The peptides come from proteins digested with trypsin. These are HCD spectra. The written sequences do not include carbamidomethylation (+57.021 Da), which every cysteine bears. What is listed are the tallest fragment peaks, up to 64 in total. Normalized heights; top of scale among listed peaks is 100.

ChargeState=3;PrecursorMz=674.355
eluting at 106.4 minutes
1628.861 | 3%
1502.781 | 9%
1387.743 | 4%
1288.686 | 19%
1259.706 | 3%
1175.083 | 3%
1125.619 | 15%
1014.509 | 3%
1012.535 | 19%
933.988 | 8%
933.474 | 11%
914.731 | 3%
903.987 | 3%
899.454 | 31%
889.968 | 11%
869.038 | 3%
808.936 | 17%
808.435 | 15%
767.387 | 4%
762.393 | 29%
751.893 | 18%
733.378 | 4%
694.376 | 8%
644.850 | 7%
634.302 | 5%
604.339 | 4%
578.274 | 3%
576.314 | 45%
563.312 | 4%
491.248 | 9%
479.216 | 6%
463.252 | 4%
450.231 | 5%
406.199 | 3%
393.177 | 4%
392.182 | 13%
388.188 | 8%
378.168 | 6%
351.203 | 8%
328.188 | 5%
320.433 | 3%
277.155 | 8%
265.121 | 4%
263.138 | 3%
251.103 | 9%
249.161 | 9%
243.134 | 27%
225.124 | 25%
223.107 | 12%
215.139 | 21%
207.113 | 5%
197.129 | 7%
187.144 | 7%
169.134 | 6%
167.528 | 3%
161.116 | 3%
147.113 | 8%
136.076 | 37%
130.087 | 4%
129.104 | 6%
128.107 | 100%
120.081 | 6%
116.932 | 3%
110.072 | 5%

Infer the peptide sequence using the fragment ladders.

The 3+ precursor at m/z 674.355 corresponds to a neutral mass of 2020.043 Da.

For the y series, read from the C-terminus and start from water plus a proton (19.018):
y1 147.113: +128.095 = K
y3 351.203: +204.090 = a gap consistent with F + G
y5 576.314: +225.111 = a gap consistent with P + Q
y6 762.393: +186.079 = W
y7 899.454: +137.061 = H
y8 1012.535: +113.081 = L/I
y9 1125.619: +113.084 = L/I
y10 1288.686: +163.067 = Y
y11 1387.743: +99.057 = V
y12 1502.781: +115.038 = D
From the end of the y ladder to the whole peptide (MH+): 518.27 = a gap that this step does not resolve

b ladder (N-terminus first), start = proton (1.007):
b2 243.134: +242.127 = a gap consistent with E + L/I, or K + N
b3 406.199: +163.065 = Y
b 733.378: +327.179 = a gap that this step does not resolve

From b 406.199, y 1502.781 and the neutral mass: 113.08 = L/I

Putting the steps together: <gap 242.127>YLDVYLLHW<gap 225.111><gap 204.090>K. This is not a full sequence. Read L as L or I.

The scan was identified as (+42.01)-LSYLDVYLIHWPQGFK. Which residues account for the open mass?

- (+42.01)-LS: calculated 242.127, observed 242.127
- PQ: calculated 225.111, observed 225.111
- GF: calculated 204.090, observed 204.090
Peptide mass: 2020.046 Da (calculated).

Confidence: 0.99
Peak labels: 110.07 is imm(H); 120.08 is imm(F); 128.11 is a1; 129.10 is y1-H2O; 130.09 is y1-NH3; 136.08 is imm(Y); 147.11 is y1; 215.14 is a2; 223.11 is internal SY-CO; 225.12 is b2-H2O; 243.13 is b2; 251.10 is internal SY; 263.14 is internal VY; 277.16 is y2-NH3; 328.19 is internal LDV; 351.20 is y3; 378.17 is internal DVY; 388.19 is b3-H2O; 392.18 is internal YLD; 406.20 is b3; 450.23 is y7++; 479.22 is internal SYLD; 491.25 is internal YLDV; 563.31 is y9++; 576.31 is y5; 644.85 is y10++; 694.38 is y11++; 733.38 is b6; 751.89 is y12++; 762.39 is y6; 808.44 is y13++; 808.94 is y13++ iso1; 889.97 is y14++; 899.45 is y7; 1012.54 is y8; 1125.62 is y9; 1288.69 is y10; 1387.74 is y11; 1502.78 is y12